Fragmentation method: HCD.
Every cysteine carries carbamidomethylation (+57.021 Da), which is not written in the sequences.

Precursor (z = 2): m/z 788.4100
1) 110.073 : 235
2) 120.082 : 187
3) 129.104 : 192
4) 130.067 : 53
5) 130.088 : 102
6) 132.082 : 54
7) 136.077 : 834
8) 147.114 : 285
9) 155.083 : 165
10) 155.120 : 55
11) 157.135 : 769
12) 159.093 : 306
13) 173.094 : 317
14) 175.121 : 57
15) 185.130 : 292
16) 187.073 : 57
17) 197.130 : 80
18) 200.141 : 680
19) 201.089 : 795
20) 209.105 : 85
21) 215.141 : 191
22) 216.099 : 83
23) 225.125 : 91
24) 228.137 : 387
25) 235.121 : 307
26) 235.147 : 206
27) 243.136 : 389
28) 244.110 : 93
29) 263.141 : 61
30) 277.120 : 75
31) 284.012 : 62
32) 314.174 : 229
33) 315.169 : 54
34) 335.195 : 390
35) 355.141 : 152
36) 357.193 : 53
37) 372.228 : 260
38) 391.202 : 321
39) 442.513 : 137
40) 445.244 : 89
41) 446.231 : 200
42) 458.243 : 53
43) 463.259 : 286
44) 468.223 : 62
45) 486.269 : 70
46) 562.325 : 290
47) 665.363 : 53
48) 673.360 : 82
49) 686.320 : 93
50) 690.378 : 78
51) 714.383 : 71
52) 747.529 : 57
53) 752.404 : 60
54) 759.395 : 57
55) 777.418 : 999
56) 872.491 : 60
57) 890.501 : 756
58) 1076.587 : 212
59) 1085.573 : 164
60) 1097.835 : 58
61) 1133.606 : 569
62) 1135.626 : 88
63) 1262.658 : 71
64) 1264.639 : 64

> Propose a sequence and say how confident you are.
AQ(deam)LEGWLSQVQSTK - secure

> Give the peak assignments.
{"129.104": "y1-H2O", "130.088": "y1-NH3", "147.114": "y1", "159.093": "imm W", "173.094": "a2", "187.073": "internal EG", "200.141": "internal QV-CO", "201.089": "b2", "215.141": "internal Q(deam)L-CO", "216.099": "internal SQ", "228.137": "internal QV", "243.136": "internal Q(deam)L", "244.110": "internal GW", "314.174": "b3", "315.169": "internal SQV", "335.195": "y3", "357.193": "internal GWL", "445.244": "y4-H2O", "446.231": "y4-NH3", "463.259": "y4", "562.325": "y5", "673.360": "y6-NH3", "686.320": "b6", "690.378": "y6", "777.418": "y7", "872.491": "y8-H2O", "890.501": "y8", "1076.587": "y9", "1133.606": "y10", "1262.658": "y11"}

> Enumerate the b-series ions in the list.
b2, b3 and b6.